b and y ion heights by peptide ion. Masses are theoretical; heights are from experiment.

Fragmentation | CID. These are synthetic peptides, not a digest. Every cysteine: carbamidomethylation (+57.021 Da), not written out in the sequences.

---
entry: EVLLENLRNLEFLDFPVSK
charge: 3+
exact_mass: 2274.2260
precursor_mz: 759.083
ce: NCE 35
ions:
- [229.118, 1, "b2+"]
- [234.145, 4, "y2+"]
- [333.213, 1, "y3+"]
- [342.202, 2, "b3+"]
- [403.226, 2, "y7++"]
- [430.266, 34, "y4+"]
- [455.286, 4, "b4+"]
- [476.761, 15, "y8++"]
- [484.282, 2, "b8++"]
- [541.282, 11, "y9++"]
- [541.304, 11, "b9++"]
- [577.334, 45, "y5+"]
- [584.329, 16, "b5+"]
- [597.824, 30, "y10++"]
- [597.846, 30, "b10++"]
- [662.367, 50, "b11++"]
- [692.361, 100, "y6+"]
- [698.372, 1, "b6+"]
- [732.896, 12, "y12++"]
- [735.901, 76, "b12++"]
- [789.438, 5, "y13++"]
- [792.443, 39, "b13++"]
- [805.445, 46, "y7+"]
- [811.456, 3, "b7+"]
- [846.459, 25, "y14++"]
- [849.957, 51, "b14++"]
- [910.981, 42, "y15++"]
- [923.491, 40, "b15++"]
- [952.514, 74, "y8+"]
- [967.523, 34, "y16++"]
- [967.557, 34, "b8+"]
- [972.017, 2, "b16++"]
- [1021.552, 14, "b17++"]
- [1024.065, 43, "y17++"]
- [1065.068, 15, "b18++"]
- [1073.599, 1, "y18++"]
- [1081.556, 29, "y9+"]
- [1081.600, 29, "b9+"]
- [1194.641, 4, "y10+"]
- [1194.684, 4, "b10+"]
- [1308.683, 1, "y11+"]
- [1323.727, 12, "b11+"]
- [1470.795, 3, "b12+"]
- [1583.879, 1, "b13+"]
- [1698.906, 1, "b14+"]
- [1845.974, 1, "b15+"]

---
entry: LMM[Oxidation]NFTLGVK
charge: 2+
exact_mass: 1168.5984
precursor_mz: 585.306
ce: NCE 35
ions:
- [245.132, 17, "b2+"]
- [246.181, 6, "y2+"]
- [259.171, 1, "y5++"]
- [303.203, 13, "y3+"]
- [332.705, 2, "y6++"]
- [389.727, 1, "y7++"]
- [392.167, 13, "b3+"]
- [416.287, 14, "y4+"]
- [463.244, 59, "y8++"]
- [506.210, 10, "b4+"]
- [517.334, 23, "y5+"]
- [528.764, 57, "y9++"]
- [653.279, 8, "b5+"]
- [664.403, 22, "y6+"]
- [754.326, 5, "b6+"]
- [778.446, 57, "y7+"]
- [867.410, 5, "b7+"]
- [924.432, 3, "b8+"]
- [925.481, 100, "y8+"]
- [1023.500, 20, "b9+"]
- [1056.522, 4, "y9+"]

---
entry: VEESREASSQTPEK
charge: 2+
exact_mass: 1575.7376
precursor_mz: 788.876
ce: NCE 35
ions:
- [229.118, 1, "b2+"]
- [276.155, 3, "y2+"]
- [358.161, 1, "b3+"]
- [373.208, 70, "y3+"]
- [424.211, 1, "y8++"]
- [444.707, 1, "b8++"]
- [445.193, 1, "b4+"]
- [474.256, 16, "y4+"]
- [552.252, 1, "b10++"]
- [566.783, 3, "y10++"]
- [601.294, 14, "b5+"]
- [602.314, 8, "y5+"]
- [610.299, 50, "y11++"]
- [651.302, 2, "b12++"]
- [674.821, 40, "y12++"]
- [689.346, 14, "y6+"]
- [715.823, 4, "b13++"]
- [730.337, 14, "b6+"]
- [739.342, 5, "y13++"]
- [776.378, 14, "y7+"]
- [801.374, 12, "b7+"]
- [847.416, 12, "y8+"]
- [888.406, 10, "b8+"]
- [975.438, 8, "b9+"]
- [976.458, 16, "y9+"]
- [1103.496, 36, "b10+"]
- [1132.559, 2, "y10+"]
- [1204.544, 100, "b11+"]
- [1219.591, 2, "y11+"]
- [1301.597, 1, "b12+"]
- [1348.634, 1, "y12+"]
- [1430.639, 19, "b13+"]
- [1477.677, 1, "y13+"]

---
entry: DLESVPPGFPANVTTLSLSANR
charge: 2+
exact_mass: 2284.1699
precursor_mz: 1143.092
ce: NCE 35
ions:
- [358.161, 1, "b3+"]
- [360.199, 1, "y3+"]
- [445.193, 1, "b4+"]
- [447.231, 4, "y4+"]
- [544.261, 6, "b5+"]
- [560.315, 2, "y5+"]
- [641.314, 1, "b6+"]
- [647.347, 14, "y6+"]
- [672.367, 1, "y13++"]
- [738.367, 1, "b7+"]
- [745.902, 1, "y14++"]
- [760.431, 3, "y7+"]
- [795.388, 1, "b8+"]
- [822.939, 3, "y16++"]
- [861.479, 3, "y8+"]
- [942.457, 14, "b9+"]
- [962.527, 8, "y9+"]
- [1039.510, 1, "b10+"]
- [1061.595, 2, "y10+"]
- [1175.638, 3, "y11+"]
- [1224.589, 1, "b12+"]
- [1246.675, 1, "y12+"]
- [1323.658, 4, "b13+"]
- [1343.728, 38, "y13+"]
- [1424.706, 2, "b14+"]
- [1490.796, 3, "y14+"]
- [1525.753, 1, "b15+"]
- [1547.818, 3, "y15+"]
- [1638.837, 8, "b16+"]
- [1644.870, 7, "y16+"]
- [1725.869, 3, "b17+"]
- [1741.923, 100, "y17+"]
- [1838.953, 2, "b18+"]
- [1840.992, 1, "y18+"]
- [1925.985, 1, "b19+"]
- [1997.023, 1, "b20+"]

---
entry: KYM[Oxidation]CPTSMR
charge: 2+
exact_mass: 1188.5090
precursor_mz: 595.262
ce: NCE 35
ions:
- [175.119, 9, "y1+"]
- [292.166, 16, "b2+"]
- [296.150, 3, "y5++"]
- [300.119, 3, "b4++"]
- [306.159, 4, "y2+"]
- [376.165, 12, "y6++"]
- [393.191, 9, "y3+"]
- [399.170, 3, "b6++"]
- [439.201, 5, "b3+"]
- [442.686, 7, "b7++"]
- [449.683, 14, "y7++"]
- [494.239, 8, "y4+"]
- [531.214, 67, "y8++"]
- [591.292, 24, "y5+"]
- [599.232, 2, "b4+"]
- [751.323, 72, "y6+"]
- [797.332, 8, "b6+"]
- [884.364, 7, "b7+"]
- [898.358, 66, "y7+"]
- [1015.405, 16, "b8+"]
- [1061.421, 100, "y8+"]

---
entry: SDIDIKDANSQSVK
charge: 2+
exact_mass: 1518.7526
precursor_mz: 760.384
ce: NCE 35
ions:
- [246.181, 1, "y2+"]
- [316.150, 5, "b3+"]
- [333.213, 5, "y3+"]
- [367.196, 1, "y7++"]
- [431.177, 36, "b4+"]
- [461.272, 2, "y4+"]
- [488.757, 11, "y9++"]
- [530.251, 1, "b10++"]
- [544.261, 16, "b5+"]
- [545.299, 38, "y10++"]
- [548.304, 8, "y5+"]
- [594.281, 3, "b11++"]
- [602.812, 21, "y11++"]
- [637.797, 2, "b12++"]
- [659.354, 100, "y12++"]
- [662.347, 12, "y6+"]
- [672.356, 2, "b6+"]
- [687.331, 1, "b13++"]
- [716.868, 5, "y13++"]
- [733.384, 27, "y7+"]
- [787.383, 11, "b7+"]
- [848.411, 87, "y8+"]
- [858.420, 5, "b8+"]
- [972.463, 4, "b9+"]
- [976.506, 85, "y9+"]
- [1059.495, 2, "b10+"]
- [1089.590, 22, "y10+"]
- [1187.554, 4, "b11+"]
- [1204.617, 9, "y11+"]
- [1274.586, 2, "b12+"]
- [1317.701, 1, "y12+"]
- [1373.654, 4, "b13+"]